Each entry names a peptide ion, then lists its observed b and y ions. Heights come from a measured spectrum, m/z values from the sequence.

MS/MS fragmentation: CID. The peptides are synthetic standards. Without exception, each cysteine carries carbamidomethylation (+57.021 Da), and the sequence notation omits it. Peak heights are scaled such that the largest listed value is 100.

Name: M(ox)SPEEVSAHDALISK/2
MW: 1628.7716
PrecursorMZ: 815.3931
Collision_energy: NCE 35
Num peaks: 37
234.145 3 y2
235.075 1 b2
332.127 1 b3
347.229 5 y3
460.313 3 y4
461.170 5 b4
471.256 1 y9^2+
492.708 1 b9^2+
531.350 11 y5
550.222 1 b10^2+
585.312 4 y11^2+
585.740 4 b11^2+
590.213 4 b5
642.282 2 b12^2+
646.377 7 y6
649.833 1 y12^2+
689.281 12 b6
698.359 100 y13^2+
698.824 100 b13^2+
741.875 6 y14^2+
742.340 6 b14^2+
776.313 3 b7
783.436 85 y7
847.350 1 b8
854.473 11 y8
941.505 40 y9
984.409 5 b9
1040.573 17 y10
1099.436 8 b10
1169.616 8 y11
1170.473 7 b11
1283.557 7 b12
1298.659 2 y12
1395.711 9 y13
1396.641 19 b13
1482.743 1 y14
1483.673 2 b14

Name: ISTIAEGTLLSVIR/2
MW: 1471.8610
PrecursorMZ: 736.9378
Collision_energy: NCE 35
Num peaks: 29
288.203 13 y2
302.171 2 b3
387.271 28 y3
401.263 1 y7^2+
415.255 8 b4
474.303 100 y4
486.292 9 b5
494.295 1 y9^2+
529.814 1 y10^2+
586.356 2 y11^2+
587.388 54 y5
615.335 13 b6
636.880 8 y12^2+
672.356 7 b7
680.396 5 y13^2+
700.472 21 y6
773.404 6 b8
801.519 19 y7
858.541 70 y8
886.488 22 b9
987.583 49 y9
999.572 37 b10
1058.620 56 y10
1086.604 10 b11
1171.704 6 y11
1185.672 4 b12
1272.752 2 y12
1298.757 8 b13
1359.784 1 y13

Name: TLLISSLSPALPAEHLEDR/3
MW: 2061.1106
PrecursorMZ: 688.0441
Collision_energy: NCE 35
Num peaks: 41
215.139 7 b2
290.146 1 y2
328.223 16 b3
335.169 1 y5^2+
399.691 1 y6^2+
419.188 1 y3
435.209 1 y7^2+
441.307 9 b4
483.736 2 y8^2+
528.339 4 b5
532.273 1 y4
540.278 1 y9^2+
575.796 1 y10^2+
615.371 4 b6
624.323 28 y11^2+
667.839 50 y12^2+
669.331 11 y5
724.381 22 y13^2+
728.455 5 b7
765.930 1 b15^2+
767.897 28 y14^2+
798.374 2 y6
811.413 100 y15^2+
815.487 3 b8
822.472 1 b16^2+
867.955 58 y16^2+
869.411 26 y7
886.993 1 b17^2+
912.540 1 b9
924.497 59 y17^2+
944.507 1 b18^2+
966.464 4 y8
981.039 1 y18^2+
983.577 1 b10
1079.548 1 y9
1096.661 1 b11
1150.585 1 y10
1247.638 1 y11
1334.670 1 y12
1393.794 1 b14
1447.754 1 y13

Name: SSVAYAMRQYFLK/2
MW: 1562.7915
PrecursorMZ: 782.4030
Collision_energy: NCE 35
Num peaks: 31
260.197 16 y2
274.140 6 b3
345.177 9 b4
407.265 19 y3
433.713 2 b8^2+
493.268 1 y7^2+
497.742 4 b9^2+
508.240 6 b5
528.787 7 y8^2+
570.329 21 y4
579.274 18 b10^2+
579.277 18 b6
610.318 25 y9^2+
645.837 36 y10^2+
652.808 9 b11^2+
695.371 33 y11^2+
698.387 11 y5
709.350 6 b12^2+
710.318 2 b7
854.488 26 y6
866.419 25 b8
985.529 29 y7
994.477 41 b9
1056.566 54 y8
1157.541 74 b10
1219.629 37 y9
1290.666 20 y10
1304.609 96 b11
1389.735 8 y11
1417.693 100 b12
1476.767 1 y12

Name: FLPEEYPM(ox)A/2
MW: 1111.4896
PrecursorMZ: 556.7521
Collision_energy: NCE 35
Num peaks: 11
237.090 5 y2
261.160 24 b2
334.143 69 y3
497.206 90 y4
616.298 100 b5
626.249 9 y5
755.292 2 y6
779.361 63 b6
852.344 27 y7
876.414 1 b7
1023.449 6 b8

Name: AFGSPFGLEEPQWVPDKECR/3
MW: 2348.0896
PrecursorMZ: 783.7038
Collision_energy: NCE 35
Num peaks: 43
219.113 1 b2
276.134 1 b3
296.647 1 y4^2+
335.150 5 y2
354.161 1 y5^2+
363.166 7 b4
402.687 4 y6^2+
452.221 2 y7^2+
460.219 1 b5
464.192 1 y3
545.261 1 y8^2+
592.287 3 y4
607.287 3 b6
609.290 1 y9^2+
657.817 10 y10^2+
664.309 2 b7
722.338 4 y11^2+
777.393 1 b8
786.859 2 y12^2+
804.367 14 y6
843.401 11 y13^2+
871.912 19 y14^2+
903.435 3 y7
906.436 2 b9
943.460 1 b17^2+
945.446 9 y15^2+
993.973 100 y16^2+
1007.981 2 b18^2+
1035.478 2 b10
1037.489 9 y17^2+
1065.999 86 y18^2+
1087.996 1 b19^2+
1089.515 2 y8
1132.531 1 b11
1139.533 1 y19^2+
1217.573 1 y9
1260.589 1 b12
1314.626 1 y10
1443.669 1 y11
1446.669 1 b13
1545.737 1 b14
1572.711 1 y12
1757.817 1 b16

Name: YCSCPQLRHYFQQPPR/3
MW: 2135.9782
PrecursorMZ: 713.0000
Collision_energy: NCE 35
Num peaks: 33
249.145 1 y4^2+
272.172 2 y2
313.174 1 y5^2+
324.101 15 b2
369.224 8 y3
411.133 3 b3
468.240 2 y7^2+
497.283 5 y4
533.234 2 b8^2+
571.164 4 b4
601.763 14 b9^2+
614.820 16 y9^2+
625.342 9 y5
671.362 11 y10^2+
683.295 27 b10^2+
735.392 5 y11^2+
756.829 8 b11^2+
772.410 19 y6
783.918 100 y12^2+
796.275 1 b6
820.858 7 b12^2+
884.888 13 b13^2+
935.473 10 y7
981.941 1 b15^2+
1065.460 2 b8
1072.532 3 y8
1202.519 2 b9
1228.633 1 y9
1341.717 1 y10
1365.583 1 b10
1512.651 1 b11
1640.710 1 b12
1768.768 1 b13